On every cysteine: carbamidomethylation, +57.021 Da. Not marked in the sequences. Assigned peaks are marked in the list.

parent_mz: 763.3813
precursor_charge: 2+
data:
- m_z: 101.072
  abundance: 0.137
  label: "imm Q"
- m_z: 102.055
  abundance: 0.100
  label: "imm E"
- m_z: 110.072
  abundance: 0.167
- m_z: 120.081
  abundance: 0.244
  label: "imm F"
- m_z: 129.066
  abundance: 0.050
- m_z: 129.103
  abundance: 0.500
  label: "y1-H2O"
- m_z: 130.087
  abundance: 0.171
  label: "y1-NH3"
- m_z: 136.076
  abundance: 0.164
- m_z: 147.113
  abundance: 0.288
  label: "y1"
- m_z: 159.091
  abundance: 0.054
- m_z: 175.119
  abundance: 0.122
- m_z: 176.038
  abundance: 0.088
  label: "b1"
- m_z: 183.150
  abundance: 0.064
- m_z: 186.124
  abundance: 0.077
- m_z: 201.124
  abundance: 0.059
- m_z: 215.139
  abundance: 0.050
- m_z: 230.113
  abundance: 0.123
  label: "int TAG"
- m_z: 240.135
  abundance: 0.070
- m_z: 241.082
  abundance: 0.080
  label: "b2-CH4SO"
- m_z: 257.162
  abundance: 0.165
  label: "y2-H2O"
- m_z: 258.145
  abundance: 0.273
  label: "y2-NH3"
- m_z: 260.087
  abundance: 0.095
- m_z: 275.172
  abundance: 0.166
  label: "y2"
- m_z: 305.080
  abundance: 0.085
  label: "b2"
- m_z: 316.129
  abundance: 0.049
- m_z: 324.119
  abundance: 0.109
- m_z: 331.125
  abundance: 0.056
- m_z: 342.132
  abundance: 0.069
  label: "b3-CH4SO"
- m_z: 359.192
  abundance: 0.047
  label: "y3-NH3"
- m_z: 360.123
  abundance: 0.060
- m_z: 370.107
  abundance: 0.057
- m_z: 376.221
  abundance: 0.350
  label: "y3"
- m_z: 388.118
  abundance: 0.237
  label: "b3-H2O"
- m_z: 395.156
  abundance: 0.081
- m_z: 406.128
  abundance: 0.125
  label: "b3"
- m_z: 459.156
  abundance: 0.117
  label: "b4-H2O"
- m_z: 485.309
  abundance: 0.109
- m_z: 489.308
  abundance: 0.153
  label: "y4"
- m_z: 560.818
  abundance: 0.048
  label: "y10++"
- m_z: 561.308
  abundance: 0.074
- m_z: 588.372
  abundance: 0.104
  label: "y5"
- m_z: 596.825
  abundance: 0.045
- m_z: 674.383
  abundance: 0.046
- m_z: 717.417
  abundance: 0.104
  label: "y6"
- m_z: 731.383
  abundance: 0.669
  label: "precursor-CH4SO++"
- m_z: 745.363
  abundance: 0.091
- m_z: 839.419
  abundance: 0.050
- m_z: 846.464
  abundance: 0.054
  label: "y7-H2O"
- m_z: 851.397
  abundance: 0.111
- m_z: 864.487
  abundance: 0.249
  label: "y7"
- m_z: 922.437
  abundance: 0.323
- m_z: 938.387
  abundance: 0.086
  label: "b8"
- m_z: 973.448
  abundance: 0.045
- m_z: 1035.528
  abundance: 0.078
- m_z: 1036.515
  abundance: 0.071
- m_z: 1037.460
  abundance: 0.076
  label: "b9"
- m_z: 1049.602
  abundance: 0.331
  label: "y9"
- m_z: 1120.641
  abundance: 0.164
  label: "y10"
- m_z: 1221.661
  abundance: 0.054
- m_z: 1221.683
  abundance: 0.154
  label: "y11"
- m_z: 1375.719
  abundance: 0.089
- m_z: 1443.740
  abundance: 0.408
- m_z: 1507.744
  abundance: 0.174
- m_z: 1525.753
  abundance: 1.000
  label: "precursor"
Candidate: (fo)-M(ox)ETAGKFEVLTQK [0.90]
Theoretical neutral mass: 1524.7494 Da
Intensity explained: 68%
Bonds covered: 11 of 12
Neutral mass: 1524.748 Da

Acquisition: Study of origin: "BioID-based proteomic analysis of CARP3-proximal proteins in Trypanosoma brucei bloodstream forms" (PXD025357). Sample: Trypanosoma brucei. Sample details: material: cells; time: bloodstream form. The proteins had been digested by trypsin. The mass spectrometer used for acquisition was Q Exactive. These are deconvoluted peaks, so an ion of higher charge, the precursor included, can appear at its 1+ m/z.